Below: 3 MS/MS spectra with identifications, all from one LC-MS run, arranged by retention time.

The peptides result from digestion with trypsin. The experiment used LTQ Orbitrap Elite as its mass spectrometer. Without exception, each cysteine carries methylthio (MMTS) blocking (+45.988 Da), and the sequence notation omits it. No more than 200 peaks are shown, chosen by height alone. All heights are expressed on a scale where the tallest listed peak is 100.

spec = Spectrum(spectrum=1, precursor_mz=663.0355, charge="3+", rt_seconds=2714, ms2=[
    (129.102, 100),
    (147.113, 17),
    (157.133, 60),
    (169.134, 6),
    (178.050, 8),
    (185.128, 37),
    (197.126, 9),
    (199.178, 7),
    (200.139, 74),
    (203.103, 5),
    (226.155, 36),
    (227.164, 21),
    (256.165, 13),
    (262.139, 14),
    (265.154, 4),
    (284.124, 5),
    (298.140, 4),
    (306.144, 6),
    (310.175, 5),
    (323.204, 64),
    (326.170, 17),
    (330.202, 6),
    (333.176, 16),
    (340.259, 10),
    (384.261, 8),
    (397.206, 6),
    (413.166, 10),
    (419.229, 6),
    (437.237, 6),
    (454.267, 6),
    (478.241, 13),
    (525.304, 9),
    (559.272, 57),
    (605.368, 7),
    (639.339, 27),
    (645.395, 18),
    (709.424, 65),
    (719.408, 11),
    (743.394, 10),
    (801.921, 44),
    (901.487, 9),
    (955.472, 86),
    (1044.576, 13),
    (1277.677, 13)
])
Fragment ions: 129.10 y1-H2O; 147.11 y1; 157.13 a2; 185.13 b2; 200.14 int(AK); 226.16 int(KP); 256.17 b3; 262.14 y2; 284.12 int(PDA); 298.14 int(PEA); 326.17 int(PVE); 333.18 y3; 384.26 b4; 397.21 int(PDAI); 413.17 int(PEAD); 454.27 int(KPVE); 478.24 y9^2+; 559.27 y5; 639.34 y12^2+; 709.42 b7; 743.39 y7; 801.92 y15^2+; 901.49 y17^2+; 955.47 y9; 1277.68 y12
Candidate sequences:
- AIAKPVEPPKPDAIPEADK isolated at M+1 (confidence 0.99)
Precursor neutral mass: 1986.085 Da (M+1 peak)

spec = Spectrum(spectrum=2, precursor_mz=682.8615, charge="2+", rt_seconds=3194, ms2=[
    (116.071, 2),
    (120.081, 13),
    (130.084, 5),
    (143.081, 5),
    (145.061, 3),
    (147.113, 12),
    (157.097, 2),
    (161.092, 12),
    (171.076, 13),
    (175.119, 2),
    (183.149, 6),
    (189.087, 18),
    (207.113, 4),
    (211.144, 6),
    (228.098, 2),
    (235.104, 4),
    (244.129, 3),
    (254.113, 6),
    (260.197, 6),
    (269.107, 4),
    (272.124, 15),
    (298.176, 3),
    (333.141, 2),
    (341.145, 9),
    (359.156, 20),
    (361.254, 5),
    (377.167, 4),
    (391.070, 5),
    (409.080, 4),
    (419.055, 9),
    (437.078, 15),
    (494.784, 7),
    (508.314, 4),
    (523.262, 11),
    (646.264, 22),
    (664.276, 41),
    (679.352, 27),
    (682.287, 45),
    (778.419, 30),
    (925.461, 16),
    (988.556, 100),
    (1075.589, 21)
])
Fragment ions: 120.08 imm(F); 161.09 a2; 171.08 b2-H2O; 175.12 y1; 183.15 int(PI-CO); 189.09 b2; 211.14 int(PI); 244.13 int(K[Formyl]S); 272.12 b3-H2O; 298.18 int(SPI); 359.16 b4-H2O; 377.17 b4; 494.78 y8^2+; 523.26 y4; 679.35 y5; 778.42 y6; 988.56 y8; 1075.59 y9
Candidate sequences:
- TSTSPIVK[Formyl]SFNR (confidence 0.90)
Precursor neutral mass: 1363.708 Da

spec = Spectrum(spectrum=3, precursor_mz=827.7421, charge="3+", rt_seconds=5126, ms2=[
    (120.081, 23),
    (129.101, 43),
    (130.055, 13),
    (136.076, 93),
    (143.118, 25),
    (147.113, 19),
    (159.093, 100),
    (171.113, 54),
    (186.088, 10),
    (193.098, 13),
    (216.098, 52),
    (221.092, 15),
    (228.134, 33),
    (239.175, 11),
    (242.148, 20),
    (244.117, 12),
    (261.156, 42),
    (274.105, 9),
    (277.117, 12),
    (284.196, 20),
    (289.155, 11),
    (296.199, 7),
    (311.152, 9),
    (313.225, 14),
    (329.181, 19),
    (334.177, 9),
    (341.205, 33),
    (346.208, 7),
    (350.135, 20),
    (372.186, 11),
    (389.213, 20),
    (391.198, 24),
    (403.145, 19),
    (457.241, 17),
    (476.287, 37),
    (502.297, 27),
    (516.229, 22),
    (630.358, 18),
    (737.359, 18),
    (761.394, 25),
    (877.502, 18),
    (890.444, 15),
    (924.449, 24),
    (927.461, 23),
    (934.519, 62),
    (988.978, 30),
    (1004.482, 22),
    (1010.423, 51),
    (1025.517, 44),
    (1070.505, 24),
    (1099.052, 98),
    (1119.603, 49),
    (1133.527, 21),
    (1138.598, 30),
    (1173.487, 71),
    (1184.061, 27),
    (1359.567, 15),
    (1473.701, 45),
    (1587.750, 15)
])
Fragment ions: 120.08 imm(F); 129.10 y1-H2O; 136.08 imm(Y); 143.12 a2; 147.11 y1; 171.11 b2; 228.13 int(GLG); 261.16 y2; 284.20 b3; 334.18 int(LGY); 350.14 int(GYE); 372.19 y3-NH3; 389.21 y3; 391.20 int(GLGY); 502.30 y4; 630.36 y5; 737.36 y12^2+; 761.39 y6; 890.44 y7; 924.45 y15^2+; 988.98 y16^2+; 1004.48 y8; 1070.51 y17^2+; 1133.53 y9; 1184.06 y20^2+; 1473.70 y12; 1587.75 y13
Candidate sequences:
- LGLGYEFINPDKENEMQLQNK isolated at M+1 (confidence 0.99)
Precursor neutral mass: 2480.204 Da (M+1 peak)